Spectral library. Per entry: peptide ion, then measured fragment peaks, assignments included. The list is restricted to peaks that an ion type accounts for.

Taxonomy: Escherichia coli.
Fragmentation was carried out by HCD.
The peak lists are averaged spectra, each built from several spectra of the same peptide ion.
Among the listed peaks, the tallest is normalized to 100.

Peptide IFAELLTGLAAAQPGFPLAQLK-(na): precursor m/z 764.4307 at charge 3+
101.071	18	Imm-Q
102.055	5	Imm-E
120.081	100	Imm-F
233.165	100	a2
261.160	62	b2
282.181	12	y2
314.171	25	internal AEL
332.197	20	b3
348.155	25	internal FAE
410.240	18	y3
427.256	5	internal AELL
433.245	8	a4
461.240	18	b4
523.325	7	internal PLAQL
583.327	6	internal PGFPLA
691.412	6	y6
802.943	12	y16^2
980.549	9	y19^2
992.553	26	y9
1120.617	7	y10
1191.651	12	y11
1262.688	13	y12
1333.724	16	y13
1503.831	11	y15
1604.879	11	y16
P(correct): 0.99

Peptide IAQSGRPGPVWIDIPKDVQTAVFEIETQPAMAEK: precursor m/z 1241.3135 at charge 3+
258.145	4	y2-H2O
276.156	5	y2
313.187	4	b3
341.182	6	internal PKD
347.193	12	y3
478.233	10	y4
500.216	6	internal PAMAE
568.309	9	internal PKDVQ
575.312	5	b11^2
613.342	23	b6
646.323	71	y6
669.357	9	internal PKDVQT
689.367	11	b13^2
757.354	6	y7-NH3
774.382	6	y7
875.428	17	y8
915.997	16	b17^2
963.537	16	b10
1004.472	22	y9
1029.564	8	b19^2
1071.581	4	b20-NH3^2
1107.099	4	b21-NH3^2
1115.594	13	b21^2
1116.574	23	y20^2
1149.618	11	b11
1156.629	5	b22-NH3^2
1165.137	15	b22^2
1173.108	8	y21^2
1235.317	6	parent-H2O^3
1235.652	16	parent-H2O^3 M+1
1238.677	6	b23^2
1246.601	20	y11
1262.702	16	b12
1303.199	9	b24^2
1303.694	16	b24^2 M+1
1359.735	7	b25^2
1377.729	73	b13
1393.669	46	y12
1424.259	5	b26^2
1466.273	4	b27-NH3^2
1474.787	6	b27^2
1490.816	100	b14
1530.307	6	b28-NH3^2
1538.822	9	b28^2
1563.773	17	y14
1664.826	19	y15
1775.855	5	y16-NH3
1792.882	11	y16
1891.951	6	y17
2006.987	6	y18
2232.125	9	y20
P(correct): 0.99

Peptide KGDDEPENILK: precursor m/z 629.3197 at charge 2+
129.102	100	y1-H2O
130.087	38	y1-NH3
147.113	59	y1
169.098	5	b2-NH3
186.124	7	b2
200.140	10	internal NI-CO
228.134	27	internal NI
244.093	7	internal EN
260.197	43	y2
301.150	13	b3
341.146	25	internal PEN
373.279	6	y3
398.166	7	b4-H2O
416.178	17	b4
443.181	9	b8^2
454.230	12	internal PENI
487.326	11	y4
527.208	8	b5-H2O
545.221	21	b5
620.806	13	parent-NH3^2
713.420	34	y6
771.316	27	b7
824.455	6	y7-H2O
868.333	18	b8-NH3
885.357	68	b8
970.437	12	a9
981.419	11	b9-NH3
998.440	36	b9
1072.502	8	y9
1111.530	11	b10
1129.543	34	y10
P(correct): 0.99